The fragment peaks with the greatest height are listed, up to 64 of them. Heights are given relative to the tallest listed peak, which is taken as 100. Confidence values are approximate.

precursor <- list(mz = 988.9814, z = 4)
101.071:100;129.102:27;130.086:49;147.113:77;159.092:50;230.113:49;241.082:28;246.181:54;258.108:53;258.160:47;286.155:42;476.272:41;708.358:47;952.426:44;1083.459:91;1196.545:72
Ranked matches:
  WVQTLSDQVQEELQSSQVTQELTVLMEDTMTEVK (possible)
Peak labels:
- 101.071: imm Q
- 1083.459: y9
- 147.113: y1
- 1196.545: y10
- 246.181: y2
- 258.108: QE internal
- 159.092: imm W
- 130.086: y1-NH3
- 230.113: QT internal
- 708.358: y6
- 258.160: a2
- 952.426: y8
- 286.155: b2
- 476.272: y4
- 129.102: y1-H2O

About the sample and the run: Species: Rattus norvegicus. Conditions of this sample: method: nanoLC-MS/MS, data-dependent acquisition, label-free. The digesting enzyme was trypsin.